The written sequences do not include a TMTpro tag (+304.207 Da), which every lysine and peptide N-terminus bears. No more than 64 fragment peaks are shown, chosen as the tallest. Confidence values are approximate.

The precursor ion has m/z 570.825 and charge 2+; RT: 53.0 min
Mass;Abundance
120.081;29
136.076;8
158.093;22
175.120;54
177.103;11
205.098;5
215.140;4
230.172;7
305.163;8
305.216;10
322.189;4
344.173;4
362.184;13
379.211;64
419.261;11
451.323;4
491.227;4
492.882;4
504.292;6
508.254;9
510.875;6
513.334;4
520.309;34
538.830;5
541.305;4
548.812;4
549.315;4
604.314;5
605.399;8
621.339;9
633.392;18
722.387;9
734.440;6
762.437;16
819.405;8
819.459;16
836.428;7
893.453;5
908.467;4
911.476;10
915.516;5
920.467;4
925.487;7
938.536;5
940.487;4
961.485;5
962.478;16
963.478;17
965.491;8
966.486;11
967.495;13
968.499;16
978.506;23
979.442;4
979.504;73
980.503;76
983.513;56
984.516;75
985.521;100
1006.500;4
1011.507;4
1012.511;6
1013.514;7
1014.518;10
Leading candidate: NTLEGFR, 99%
Calculated mass: 1139.6260 Da
Cleavages seen: 6 of 6
Measured neutral mass: 1139.635 Da
Fragment ions: 379.211 = y3+; 175.120 = y1+; 520.309 = b2+; 120.081 = imm(F); 158.093 = y1-NH3+; 633.392 = b3+; 819.459 = b5+; 762.437 = b4+; 362.184 = y3-NH3+; 419.261 = b1+; 305.216 = whole tag; 621.339 = y5+; 508.254 = y4+; 722.387 = y6+; 305.163 = y2-NH3+; 605.399 = a3+; 734.440 = a4+; 604.314 = y5-NH3+; 491.227 = y4-NH3+; 322.189 = y2+

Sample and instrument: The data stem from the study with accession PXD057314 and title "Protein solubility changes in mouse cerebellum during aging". The biological material was derived from Mus musculus. Recorded for this sample: run type: fraction series; material: cerebellum; fraction: 64. Proteins were subjected to digestion with trypsin. These are HCD spectra acquired on Orbitrap Exploris 480.